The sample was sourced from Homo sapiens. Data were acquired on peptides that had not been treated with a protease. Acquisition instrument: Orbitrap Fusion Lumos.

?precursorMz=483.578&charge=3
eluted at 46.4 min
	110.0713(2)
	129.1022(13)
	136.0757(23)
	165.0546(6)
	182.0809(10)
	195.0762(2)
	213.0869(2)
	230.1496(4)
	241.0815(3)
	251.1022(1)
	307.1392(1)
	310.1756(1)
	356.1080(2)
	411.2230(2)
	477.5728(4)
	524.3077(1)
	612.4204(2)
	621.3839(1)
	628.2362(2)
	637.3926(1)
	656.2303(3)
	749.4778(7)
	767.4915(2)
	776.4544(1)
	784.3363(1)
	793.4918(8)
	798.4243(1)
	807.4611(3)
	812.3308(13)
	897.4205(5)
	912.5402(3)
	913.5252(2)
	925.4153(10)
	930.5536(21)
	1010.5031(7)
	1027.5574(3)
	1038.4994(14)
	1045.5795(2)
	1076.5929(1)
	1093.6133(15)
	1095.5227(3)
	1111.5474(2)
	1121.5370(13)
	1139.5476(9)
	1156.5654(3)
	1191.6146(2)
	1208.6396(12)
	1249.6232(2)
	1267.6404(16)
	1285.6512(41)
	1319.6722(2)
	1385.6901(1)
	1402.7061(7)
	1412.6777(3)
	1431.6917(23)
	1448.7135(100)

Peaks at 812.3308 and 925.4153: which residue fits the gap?
Subtraction gives 113.0845, which matches the residue mass of leucine or isoleucine (L/I) (113.0841).

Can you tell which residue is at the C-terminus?
It is tyrosine (Y).

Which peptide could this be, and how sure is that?
[-17.0265]-QEDYHRLLTKY (confidence 99%)

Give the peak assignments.
mz,ion
110.0713,immonium H
136.0757,immonium Y
182.0809,y1
213.0869,a2
230.1496,internal TK
241.0815,b2
310.1756,y2
356.1080,b3
411.2230,y3
477.5728,parent-H2O³⁺
524.3077,y4
628.2362,a5
637.3926,y5
656.2303,b5
784.3363,a6
793.4918,y6
812.3308,b6
897.4205,a7
912.5402,y7-H2O
913.5252,y7-NH3
925.4153,b7
930.5536,y7
1010.5031,a8
1038.4994,b8
1076.5929,y8-NH3
1093.6133,y8
1111.5474,a9
1121.5370,b9-H2O
1139.5476,b9
1191.6146,y9-NH3
1208.6396,y9
1249.6232,b10-H2O
1267.6404,b10
1319.6722,y10-H2O
1448.7135,parent

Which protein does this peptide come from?
Microtubule organization protein AKNA (AKNA, Q7Z591), residues 447 to 457.